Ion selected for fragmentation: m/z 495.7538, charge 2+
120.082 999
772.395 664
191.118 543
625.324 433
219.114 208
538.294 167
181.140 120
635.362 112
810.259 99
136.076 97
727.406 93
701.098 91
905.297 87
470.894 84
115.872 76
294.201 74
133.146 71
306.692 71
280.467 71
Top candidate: AFFSEVER(+6), 99%
Formula: C39[13C]6H65N11O14; Intensity explained: 75%; Protein match: Proliferation-associated protein 2G4 (PA2G4, Q9UQ80); Position in protein: 264-271; Stretches of unproven order: A1-F2, E5-E7
Fragment ions: imm F = 120.08 | y1 = 181.14 | a2 = 191.12 | b2 = 219.11 | y4 = 538.29 | y5 = 625.32 | y6 = 772.40

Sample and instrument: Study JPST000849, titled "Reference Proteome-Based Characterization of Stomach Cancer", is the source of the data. Sampled organism(s): Homo sapiens. Sample details: strain: MKN-74; material: cells; health: stomach cancer; fraction: fraction 7. Protease for the digest: trypsin. Measured on Q Exactive (HCD).